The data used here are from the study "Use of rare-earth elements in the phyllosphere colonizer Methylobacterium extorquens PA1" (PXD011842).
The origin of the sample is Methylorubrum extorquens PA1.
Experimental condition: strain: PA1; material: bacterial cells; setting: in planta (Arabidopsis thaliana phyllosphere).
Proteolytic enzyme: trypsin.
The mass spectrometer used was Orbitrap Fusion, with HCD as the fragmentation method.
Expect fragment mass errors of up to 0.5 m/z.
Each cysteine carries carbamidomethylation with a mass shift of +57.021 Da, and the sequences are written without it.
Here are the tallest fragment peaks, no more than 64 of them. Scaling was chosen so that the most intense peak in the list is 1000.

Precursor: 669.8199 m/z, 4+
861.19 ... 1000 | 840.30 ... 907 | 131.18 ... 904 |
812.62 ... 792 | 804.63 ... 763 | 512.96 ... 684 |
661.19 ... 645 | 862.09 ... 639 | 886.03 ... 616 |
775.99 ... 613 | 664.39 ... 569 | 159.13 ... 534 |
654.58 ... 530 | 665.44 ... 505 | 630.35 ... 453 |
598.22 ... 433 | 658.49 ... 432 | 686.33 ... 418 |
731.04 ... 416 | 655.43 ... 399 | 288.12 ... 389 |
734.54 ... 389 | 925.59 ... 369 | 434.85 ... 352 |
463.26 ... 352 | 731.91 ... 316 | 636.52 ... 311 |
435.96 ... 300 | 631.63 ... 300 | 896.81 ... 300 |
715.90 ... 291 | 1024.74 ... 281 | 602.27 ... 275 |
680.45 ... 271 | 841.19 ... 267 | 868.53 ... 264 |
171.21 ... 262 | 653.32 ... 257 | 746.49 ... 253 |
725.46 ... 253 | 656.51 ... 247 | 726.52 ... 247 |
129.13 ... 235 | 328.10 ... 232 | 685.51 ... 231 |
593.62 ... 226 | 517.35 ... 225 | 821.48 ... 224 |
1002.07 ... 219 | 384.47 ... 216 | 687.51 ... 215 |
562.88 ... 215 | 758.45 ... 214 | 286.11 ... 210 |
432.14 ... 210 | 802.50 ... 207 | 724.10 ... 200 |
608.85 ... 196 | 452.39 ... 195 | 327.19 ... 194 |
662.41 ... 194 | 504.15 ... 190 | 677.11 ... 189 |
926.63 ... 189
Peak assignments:
840.30 y26³⁺
131.18 a2
512.96 y10²⁺
159.13 b2
654.58 y6
925.59 y9
434.85 y8²⁺
1024.74 y10
868.53 y8
517.35 y5
821.48 y25³⁺
384.47 y7²⁺
802.50 y24³⁺
677.11 y14²⁺
926.63 y9 isotope
Proposed peptide: SAGGMEDMKGDMGGSAAVVGTLHALASR [strong, 90%]
Mods: none; Theoretical neutral mass: 2675.2466 Da; Share of listed intensity explained: 26%; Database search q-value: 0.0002; Measured neutral mass: 2675.250 Da; Stretches of unproven order: S1-A2, M5-G14, S15-V18, A24-R28